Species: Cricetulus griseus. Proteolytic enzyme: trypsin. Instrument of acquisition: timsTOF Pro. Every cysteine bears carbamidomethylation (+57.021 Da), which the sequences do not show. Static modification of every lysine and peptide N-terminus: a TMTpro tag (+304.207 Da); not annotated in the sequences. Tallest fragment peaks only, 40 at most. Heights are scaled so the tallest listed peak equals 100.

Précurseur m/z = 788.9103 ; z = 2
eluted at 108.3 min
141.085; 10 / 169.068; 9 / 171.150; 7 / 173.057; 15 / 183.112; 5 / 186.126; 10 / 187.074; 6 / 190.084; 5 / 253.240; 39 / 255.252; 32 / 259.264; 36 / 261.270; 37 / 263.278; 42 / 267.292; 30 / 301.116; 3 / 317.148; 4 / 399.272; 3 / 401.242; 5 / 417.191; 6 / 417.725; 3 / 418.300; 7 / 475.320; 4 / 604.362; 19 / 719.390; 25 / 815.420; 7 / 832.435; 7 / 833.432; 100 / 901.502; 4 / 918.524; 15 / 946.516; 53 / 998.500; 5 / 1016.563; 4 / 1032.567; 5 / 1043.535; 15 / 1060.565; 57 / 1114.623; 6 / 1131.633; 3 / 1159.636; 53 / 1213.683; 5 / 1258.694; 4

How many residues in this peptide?
12 residues in total.

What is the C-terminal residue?
N (asparagine).

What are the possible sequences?
* LGEDNINVVEGN: confident, 99%

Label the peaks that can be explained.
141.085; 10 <?> / 169.068; 9 <?> / 171.150; 7 <?> / 173.057; 15 <y2-NH3> / 183.112; 5 <?> / 186.126; 10 <?> / 187.074; 6 <?> / 190.084; 5 <y2> / 253.240; 39 <?> / 255.252; 32 <?> / 259.264; 36 <?> / 261.270; 37 <?> / 263.278; 42 <?> / 267.292; 30 <?> / 301.116; 3 <y3-H2O> / 317.148; 4 <?> / 399.272; 3 <?> / 401.242; 5 <?> / 417.191; 6 <?> / 417.725; 3 <?> / 418.300; 7 <b1> / 475.320; 4 <b2> / 604.362; 19 <b3> / 719.390; 25 <b4> / 815.420; 7 <b5-H2O> / 832.435; 7 <?> / 833.432; 100 <b5> / 901.502; 4 <?> / 918.524; 15 <a6> / 946.516; 53 <b6> / 998.500; 5 <?> / 1016.563; 4 <?> / 1032.567; 5 <a7> / 1043.535; 15 <b7-NH3> / 1060.565; 57 <b7> / 1114.623; 6 <?> / 1131.633; 3 <a8> / 1159.636; 53 <b8> / 1213.683; 5 <?> / 1258.694; 4 <b9>

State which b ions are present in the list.
b1, b2, b3, b4, b5, b6, b7, b8 and b9.

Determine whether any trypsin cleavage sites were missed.
No.

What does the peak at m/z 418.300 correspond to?
Identity of m/z 418.300: b1 - the first residue (L), charge 1+.

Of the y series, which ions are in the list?
y2.